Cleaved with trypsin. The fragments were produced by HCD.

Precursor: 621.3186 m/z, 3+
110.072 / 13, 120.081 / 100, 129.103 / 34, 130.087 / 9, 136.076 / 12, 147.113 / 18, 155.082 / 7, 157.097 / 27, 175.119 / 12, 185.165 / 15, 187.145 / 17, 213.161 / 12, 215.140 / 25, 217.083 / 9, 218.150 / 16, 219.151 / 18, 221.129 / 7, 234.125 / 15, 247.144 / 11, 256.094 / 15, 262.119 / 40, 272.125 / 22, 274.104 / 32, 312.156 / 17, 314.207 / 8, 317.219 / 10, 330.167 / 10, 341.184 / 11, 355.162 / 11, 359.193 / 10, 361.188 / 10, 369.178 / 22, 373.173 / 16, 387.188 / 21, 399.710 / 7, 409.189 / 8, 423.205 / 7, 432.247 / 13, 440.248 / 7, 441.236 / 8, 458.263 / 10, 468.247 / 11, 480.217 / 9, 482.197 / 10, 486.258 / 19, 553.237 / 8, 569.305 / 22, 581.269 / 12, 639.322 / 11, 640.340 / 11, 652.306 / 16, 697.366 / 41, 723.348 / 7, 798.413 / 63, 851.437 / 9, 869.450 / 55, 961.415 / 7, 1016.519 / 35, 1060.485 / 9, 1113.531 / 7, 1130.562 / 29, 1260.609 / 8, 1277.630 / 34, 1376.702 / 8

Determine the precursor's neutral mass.
Neutral mass: 1860.934 Da; formula: (m/z − 1.00728) × 3.

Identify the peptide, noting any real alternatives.
1. VGDTLVFNFATGAHDVAK, probability 99%

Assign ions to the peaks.
120.081,Imm-F
798.413,y_8
869.450,y_9
697.366,y_7
262.119,int. FN
1016.519,y_10
1277.630,y_12
129.103,a_2
274.104,int. GDT
1130.562,y_11
157.097,b_2
215.140,int. TL
272.125,b_3
569.305,y_5
387.188,int. GDTL
486.258,b_5
147.113,y_1
219.151,int. VF-CO
187.145,int. TL-CO
312.156,int. DTL-H2O
373.173,b_4
218.150,y_2
185.165,int. LV-CO
234.125,int. FN-CO
256.094,int. GDT-H2O
110.072,Imm-H
432.247,y_4
213.161,int. LV
355.162,b_4-H2O
247.144,int. VF
640.340,y_6
639.322,y_12²⁺
468.247,b_5-H2O
458.263,a_5
330.167,int. DTL
361.188,int. VFN
317.219,y_3
217.083,int. DT
130.087,y_1-NH3
851.437,y_9-H2O
409.189,int. FNF
1376.702,y_13
314.207,int. TLV
1260.609,y_12-NH3
399.710,y_8²⁺
1113.531,y_11-NH3

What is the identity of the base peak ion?
The ion observed at m/z 120.081 is Imm-F. It represents the immonium ion of phenylalanine.

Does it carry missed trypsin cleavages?
No site was missed.

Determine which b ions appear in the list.
b2, b3, b4 and b5.

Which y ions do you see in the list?
y1, y2, y3, y4, y5, y6, y7, y8, y9, y10, y11, y12 and y13.